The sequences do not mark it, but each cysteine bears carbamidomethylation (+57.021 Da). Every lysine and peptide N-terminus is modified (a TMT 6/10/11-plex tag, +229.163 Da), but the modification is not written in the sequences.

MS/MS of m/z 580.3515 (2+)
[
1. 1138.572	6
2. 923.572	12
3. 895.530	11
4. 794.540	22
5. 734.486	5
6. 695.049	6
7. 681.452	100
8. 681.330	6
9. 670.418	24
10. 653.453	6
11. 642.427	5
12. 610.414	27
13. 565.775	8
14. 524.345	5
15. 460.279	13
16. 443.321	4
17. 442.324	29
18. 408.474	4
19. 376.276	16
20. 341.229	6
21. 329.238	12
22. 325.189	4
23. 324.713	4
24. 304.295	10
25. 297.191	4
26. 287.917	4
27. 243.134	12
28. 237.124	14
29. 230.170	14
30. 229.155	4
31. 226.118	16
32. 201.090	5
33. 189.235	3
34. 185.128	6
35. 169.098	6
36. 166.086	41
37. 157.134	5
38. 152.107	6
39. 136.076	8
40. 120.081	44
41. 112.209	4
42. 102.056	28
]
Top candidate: VIPAALEAF - very strong, 99%
Modified residues: only the fixed ones
Elemental formula: C53[13C]4H91N10[15N]O14
Mass error: +2.8 ppm
Intensity explained: 67%
From protein: Haloacid dehalogenase like hydrolase domain containing 5 (Hdhd5, D3ZQB6)
Position in protein: 105-113
Organism: Rattus norvegicus
Observed mass: 1158.688 Da
Fragment annotation:
m/z 166.09: y1
m/z 237.12: y2
m/z 329.24: b1
m/z 442.32: b2
m/z 610.41: b4
m/z 681.45: b5
m/z 794.54: b6
m/z 923.57: b7
m/z 653.45: a5
m/z 157.13: AL-28 internal
m/z 169.10: PA internal
m/z 185.13: AL internal
m/z 243.13: LE internal
m/z 102.06: imm(E)
m/z 120.08: imm(F)
m/z 230.17: whole tag

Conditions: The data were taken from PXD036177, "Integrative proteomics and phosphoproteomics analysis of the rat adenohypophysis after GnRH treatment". organism=Rattus norvegicus. Digestion: trypsin. Data were collected with HCD fragmentation on Q Exactive HF.